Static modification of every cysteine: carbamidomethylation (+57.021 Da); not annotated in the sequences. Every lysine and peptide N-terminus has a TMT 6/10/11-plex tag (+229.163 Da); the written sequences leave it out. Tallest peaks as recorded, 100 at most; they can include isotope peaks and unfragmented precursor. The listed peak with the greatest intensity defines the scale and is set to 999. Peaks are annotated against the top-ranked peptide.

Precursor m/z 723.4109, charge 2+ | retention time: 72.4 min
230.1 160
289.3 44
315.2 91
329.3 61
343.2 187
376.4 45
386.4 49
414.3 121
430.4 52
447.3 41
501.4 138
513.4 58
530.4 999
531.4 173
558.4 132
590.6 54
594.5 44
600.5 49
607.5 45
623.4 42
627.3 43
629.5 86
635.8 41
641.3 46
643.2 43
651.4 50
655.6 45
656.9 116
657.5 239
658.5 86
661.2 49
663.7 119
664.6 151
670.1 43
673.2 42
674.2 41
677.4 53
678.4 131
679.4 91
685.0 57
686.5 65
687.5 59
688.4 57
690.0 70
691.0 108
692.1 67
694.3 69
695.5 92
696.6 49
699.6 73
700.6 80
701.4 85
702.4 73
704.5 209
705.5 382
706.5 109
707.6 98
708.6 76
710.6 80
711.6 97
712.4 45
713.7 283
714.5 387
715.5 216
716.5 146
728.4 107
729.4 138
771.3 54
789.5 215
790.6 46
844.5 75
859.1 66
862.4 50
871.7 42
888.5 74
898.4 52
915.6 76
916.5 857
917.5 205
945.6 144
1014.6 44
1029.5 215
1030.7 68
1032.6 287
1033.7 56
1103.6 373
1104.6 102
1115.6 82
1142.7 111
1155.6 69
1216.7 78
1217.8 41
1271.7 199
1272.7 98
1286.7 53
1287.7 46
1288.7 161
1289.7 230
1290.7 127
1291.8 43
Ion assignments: 530.4 is y4; 789.5 is y7; 888.5 is y8; 945.6 is y9; 1032.6 is y10; 1103.6 is y11; 343.2 is b1; 414.3 is b2; 501.4 is b3; 558.4 is b4; 657.5 is b5; 916.5 is b8; 1029.5 is b9; 1142.7 is b10; 1271.7 is b11; 513.4 is y4-NH3; 627.3 is y5-H2O; 771.3 is y7-H2O; 1014.6 is y10-H2O; 898.4 is b8-H2O; 315.2 is a1; 386.4 is a2; 629.5 is a5; 686.5 is a6; 714.5 is parent-H2O²⁺; 531.4 is y4 iso1; 658.5 is b5 iso1; 790.6 is y7 iso1; 917.5 is b8 iso1; 1030.7 is b9 iso1; 1033.7 is y10 iso1; 1104.6 is y11 iso1; 1272.7 is b11 iso1
Best match: LASGVGSDLLER (99%)
PTMs: only the fixed ones | Monoisotopic mass: 1444.8088 Da | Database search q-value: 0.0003 | Taxon: Synechococcus elongatus | Observed mass: 1444.807 Da | Residues whose order the peaks leave open: G6-D8

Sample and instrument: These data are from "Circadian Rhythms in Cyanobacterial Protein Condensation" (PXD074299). Species sampled: Synechococcus elongatus PCC 7942 = FACHB-805. Pellet and supernatant proteins chloroform-methanol extracted, trypsin digested, TMT labelled and fractionated; nano C18 Reprosil column, 180 min ACN gradient, Orbitrap Fusion Lumos DDA top20 HCD. Sample details: strain: PCC 7942; time: dawn; extract: insoluble pellet fraction. Digestion of the proteins employed trypsin. The peptide ions were fragmented by CID; the mass spectrometer was Orbitrap Fusion Lumos. Fragment tolerance: 0.5 m/z.